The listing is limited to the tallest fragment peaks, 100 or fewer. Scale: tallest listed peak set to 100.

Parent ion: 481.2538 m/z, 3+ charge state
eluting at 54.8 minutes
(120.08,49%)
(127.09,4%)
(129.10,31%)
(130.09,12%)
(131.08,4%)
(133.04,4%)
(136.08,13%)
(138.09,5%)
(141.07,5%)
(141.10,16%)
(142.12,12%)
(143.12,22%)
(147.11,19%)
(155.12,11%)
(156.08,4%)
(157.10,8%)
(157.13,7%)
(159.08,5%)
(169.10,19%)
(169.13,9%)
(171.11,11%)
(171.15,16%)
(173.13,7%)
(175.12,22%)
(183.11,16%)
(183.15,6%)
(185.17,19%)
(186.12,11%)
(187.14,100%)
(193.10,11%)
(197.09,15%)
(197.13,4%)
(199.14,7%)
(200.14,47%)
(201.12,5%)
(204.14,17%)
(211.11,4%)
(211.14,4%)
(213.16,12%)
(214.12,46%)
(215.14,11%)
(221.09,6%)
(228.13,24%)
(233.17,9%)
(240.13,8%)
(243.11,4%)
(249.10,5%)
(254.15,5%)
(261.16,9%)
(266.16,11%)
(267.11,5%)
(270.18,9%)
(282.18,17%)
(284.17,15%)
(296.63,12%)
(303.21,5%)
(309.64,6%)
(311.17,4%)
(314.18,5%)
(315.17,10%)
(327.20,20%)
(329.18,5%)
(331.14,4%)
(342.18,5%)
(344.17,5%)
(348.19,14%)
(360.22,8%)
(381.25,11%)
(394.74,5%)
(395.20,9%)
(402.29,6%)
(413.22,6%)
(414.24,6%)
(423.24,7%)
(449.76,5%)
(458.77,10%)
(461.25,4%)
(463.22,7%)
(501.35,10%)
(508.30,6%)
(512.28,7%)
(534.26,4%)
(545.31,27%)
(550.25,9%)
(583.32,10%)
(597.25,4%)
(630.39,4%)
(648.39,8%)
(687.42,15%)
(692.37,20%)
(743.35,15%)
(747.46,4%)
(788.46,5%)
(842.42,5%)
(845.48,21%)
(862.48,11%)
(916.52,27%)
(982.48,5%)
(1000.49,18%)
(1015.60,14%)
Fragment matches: 147.11 y1 +K | 284.17 y2 +H | 413.22 y3 +E | 512.28 y4 +V | 583.32 y5 +A | 743.35 y6 +C[Carbamidomethyl] | 842.42 y7 +V | 1000.49 y9 +GT | 215.14 b2 +TI | 329.18 b3 +N | 129.10 y1-H2O | 130.09 y1-NH3 | 266.16 y2-H2O | 395.20 y3-H2O | 982.48 y9-H2O | 197.13 b2-H2O | 311.17 b3-H2O | 187.14 a2 | 331.14 int VC[Carbamidomethyl]A | 133.04 immonium C(cam)
Proposed sequence: TINLGTVC[Carbamidomethyl]AVEHK 99%
Modified residues: carbamidomethylation on C8
Elemental formula: C61H104N18O20S
Neutral mass: 1440.740 Da
Further peaks fit a co-eluting peptide: VGLFGGAGVGK, charge 2, m/z 481.28; its peaks: 157.10 b2 | 204.14 y2 | 270.18 b3 | 360.22 y4 | 545.31 y7 | 692.37 y8 | 862.48 y10

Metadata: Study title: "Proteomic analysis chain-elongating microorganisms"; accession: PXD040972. Cell pellets lysed by bead beating in TEAB/NaDOC/B-PER, TCA precipitation, reduction, alkylation, trypsin digestion, HLB SPE; nanoLC C18 (EASY-nLC 1200) with Q Exactive Plus Orbitrap, DDA top 10, label-free quantification. Sample details: organism: Clostridium kluyveri-dominated enrichment culture; material: cell pellet; medium: mineral medium. Digestion enzyme: trypsin. Fragmented using HCD.